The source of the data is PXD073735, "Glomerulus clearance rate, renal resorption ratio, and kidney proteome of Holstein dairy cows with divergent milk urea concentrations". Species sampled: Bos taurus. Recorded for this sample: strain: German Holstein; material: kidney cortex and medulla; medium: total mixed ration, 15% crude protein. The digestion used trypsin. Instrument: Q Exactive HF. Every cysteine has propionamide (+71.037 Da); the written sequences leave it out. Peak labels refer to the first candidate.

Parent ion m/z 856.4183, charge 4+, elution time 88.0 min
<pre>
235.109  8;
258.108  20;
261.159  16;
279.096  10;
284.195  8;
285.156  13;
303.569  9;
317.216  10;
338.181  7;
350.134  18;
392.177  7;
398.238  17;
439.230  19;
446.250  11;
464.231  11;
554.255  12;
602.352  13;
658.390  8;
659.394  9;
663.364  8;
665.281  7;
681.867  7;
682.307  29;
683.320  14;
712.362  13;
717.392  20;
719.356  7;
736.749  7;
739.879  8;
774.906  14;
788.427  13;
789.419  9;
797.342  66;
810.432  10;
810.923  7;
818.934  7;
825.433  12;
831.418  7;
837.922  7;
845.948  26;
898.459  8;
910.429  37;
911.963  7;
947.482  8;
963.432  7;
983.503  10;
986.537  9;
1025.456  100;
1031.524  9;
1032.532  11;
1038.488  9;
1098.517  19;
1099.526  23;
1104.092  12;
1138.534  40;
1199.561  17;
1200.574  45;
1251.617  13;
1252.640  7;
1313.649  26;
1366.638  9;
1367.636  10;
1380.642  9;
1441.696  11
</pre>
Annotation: 338.181 (y2); 439.230 (y3); 554.255 (y4); 682.307 (y5); 797.342 (y6); 910.429 (y7); 1025.456 (y8); 1138.534 (y9); 1251.617 (y10); 1366.638 (y11); 258.108 (b3); 810.432 (b15^2+); 845.948 (b16^2+); 665.281 (y5-17); 235.109 (AY internal); 279.096 (YD internal); 350.134 (AYD internal); 1367.636 (y11 isotope)
Ranking:
#1 AADPVSPLLHELTFQAMAYDLLDIDQDTYR with an M+1 precursor, possible, 40%
#2 AADPVSPLLHELTFQ(deam)AMAYDLLDIDQDTYR, unlikely, 35%
A deamidated peptide is hard to tell from a heavier isotope of the unmodified one.
Precursor neutral mass: 3421.644 Da (M+1 peak)